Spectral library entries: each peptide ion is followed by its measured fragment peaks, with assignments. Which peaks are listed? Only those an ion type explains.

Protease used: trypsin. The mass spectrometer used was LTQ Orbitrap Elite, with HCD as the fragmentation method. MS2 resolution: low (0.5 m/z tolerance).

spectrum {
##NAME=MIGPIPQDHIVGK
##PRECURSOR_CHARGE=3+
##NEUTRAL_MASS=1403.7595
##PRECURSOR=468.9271
m/z,intensidade,atribuição
129.15,520,y1-H2O+
147.15,340,y1+
186.18,288,y2-H2O+
204.14,1225,y2+
217.18,10000,a2+
245.15,1254,b2+
302.18,306,b3+
303.24,725,y3+
416.34,259,y4+
447.44,8228,y8++
504.02,402,y9++
553.37,616,y5+
581.07,1780,y11++
591.37,1359,b6-H2O+
637.50,313,y12++
668.43,602,y6+
796.47,410,y7+
893.57,8560,y8+
894.51,3579,y8+ isotope
1006.65,349,y9+
1007.65,212,y9+ isotope
}
Certainty: 99%

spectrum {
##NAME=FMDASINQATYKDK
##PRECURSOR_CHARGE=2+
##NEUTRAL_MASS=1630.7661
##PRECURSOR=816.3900
m/z,intensidade,atribuição
147.12,971,y1+
251.14,10000,a2+
262.18,2788,y2+
279.08,2378,b2+
390.25,2507,y3+
394.14,7305,b3+
437.28,976,a4+
484.25,829,y8++
534.15,1365,b5-H2O+
553.20,2568,y4+
584.52,3047,y10++
619.96,2661,y11++
654.34,3872,y5+
677.39,4368,y12++
725.40,3098,y6+
726.56,1013,y6+ isotope
807.68,1461,precursor-H2O++
836.49,869,y7-NH3+
853.53,1001,y7+
967.52,6450,y8+
968.44,3135,y8+ isotope
1080.61,3408,y9+
1081.64,2037,y9+ isotope
1167.73,5425,y10+
1168.70,1552,y10+ isotope
1238.69,2739,y11+
1239.61,1133,y11+ isotope
1353.75,7485,y12+
1354.77,3167,y12+ isotope
}
Certainty: 99%

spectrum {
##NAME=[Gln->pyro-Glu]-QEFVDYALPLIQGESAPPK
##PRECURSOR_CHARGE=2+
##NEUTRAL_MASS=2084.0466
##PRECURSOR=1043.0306
m/z,intensidade,atribuição
244.18,929,y2+
323.16,406,y3-H2O+
341.23,5400,y3+
360.18,466,a3+
388.16,2522,b3+
389.11,911,b3+ isotope
412.30,558,y4+
459.19,2632,a4+
487.23,4790,b4+
488.23,1077,b4+ isotope
499.31,735,y5+
602.24,9141,b5+
603.26,3347,b5+ isotope
685.50,1349,y7+
686.56,474,y7+ isotope
737.30,714,a6+
765.27,3506,b6+
766.29,1228,b6+ isotope
796.47,1898,y8-NH3+
797.44,701,y8-NH3+ isotope
813.44,1002,y8+
818.45,567,b7-H2O+
836.36,1624,b7+
837.32,815,b7+ isotope
1136.71,10000,y11+
1137.69,5459,y11+ isotope
1249.78,2103,y12+
1250.78,1315,y12+ isotope
1320.74,1356,y13+
1321.81,1195,y13+ isotope
}
Certainty: 99%

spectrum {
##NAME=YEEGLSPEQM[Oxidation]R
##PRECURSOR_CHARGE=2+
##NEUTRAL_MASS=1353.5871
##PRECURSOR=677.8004
m/z,intensidade,atribuição
175.10,797,y1+
265.14,10000,a2+
293.11,7798,b2+
322.21,517,y2+
338.84,2161,y5++
382.30,1159,y6++
422.18,1294,b3+
450.24,1282,y3+
479.17,1493,b4+
564.28,1578,a5+
579.41,532,y4+
592.31,654,b5+
659.36,959,y5-NH3+
763.37,9751,y6+
764.37,2485,y6+ isotope
876.53,1355,y7+
933.51,3855,y8+
934.60,1180,y8+ isotope
1044.59,662,y9-H2O+
1062.54,4973,y9+
1063.62,2172,y9+ isotope
}
Certainty: 99%